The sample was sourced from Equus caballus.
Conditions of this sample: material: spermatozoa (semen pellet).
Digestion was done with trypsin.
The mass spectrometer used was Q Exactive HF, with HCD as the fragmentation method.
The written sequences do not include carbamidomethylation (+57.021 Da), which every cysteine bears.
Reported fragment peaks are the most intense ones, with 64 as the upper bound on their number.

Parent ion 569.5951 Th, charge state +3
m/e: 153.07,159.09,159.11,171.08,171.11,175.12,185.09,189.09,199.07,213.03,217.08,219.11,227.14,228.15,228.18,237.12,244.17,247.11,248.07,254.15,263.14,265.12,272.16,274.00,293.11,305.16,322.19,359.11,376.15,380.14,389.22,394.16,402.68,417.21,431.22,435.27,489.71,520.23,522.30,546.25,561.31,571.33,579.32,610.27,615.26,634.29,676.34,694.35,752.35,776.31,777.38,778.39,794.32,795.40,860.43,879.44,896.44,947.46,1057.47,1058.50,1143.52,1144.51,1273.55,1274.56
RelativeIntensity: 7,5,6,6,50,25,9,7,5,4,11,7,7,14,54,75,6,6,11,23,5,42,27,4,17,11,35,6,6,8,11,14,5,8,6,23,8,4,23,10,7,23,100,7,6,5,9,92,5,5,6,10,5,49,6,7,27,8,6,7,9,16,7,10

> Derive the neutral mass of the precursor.
That works out to 1705.763 Da: (m/z − 1.00728) × 3.

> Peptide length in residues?
Length: 15 residues.

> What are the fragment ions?
175.12 is y1 +R, 322.19 is y2 +F, 435.27 is y3 +L, 522.30 is y4 +S, 579.32 is y5 +G, 694.35 is y6 +D, 795.40 is y7 +T, 896.44 is y8 +T, 1143.52 is y10 +SC, 171.11 is b2 +GL, 272.16 is b3 +T, 305.16 is y2-NH3, 561.31 is y5-H2O, 676.34 is y6-H2O, 777.38 is y7-H2O, 520.23 is y9-NH3++, 254.15 is b3-H2O, 417.21 is b4-H2O, 546.25 is b5-H2O, 244.17 is a3, 189.09 is ES-CO internal, 199.07 is ES-H2O internal, 217.08 is ES internal, 237.12 is TY-CO internal, 247.11 is TY-H2O internal, 248.07 is SC internal, 265.12 is TY internal, 293.11 is YE internal, 376.15 is TYE-H2O internal, 380.14 is YES internal, 394.16 is TYE internal

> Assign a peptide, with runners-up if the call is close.
GLTYESCTTDGSLFR (firm, 99%)

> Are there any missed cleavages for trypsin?
Missed cleavages: none.

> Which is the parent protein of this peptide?
Fibronectin type-II domain-containing protein (A0A3Q2HEG1), residues 109 to 123.

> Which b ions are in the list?
b2 and b3.

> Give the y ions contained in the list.
y1, y2, y3, y4, y5, y6, y7, y8 and y10.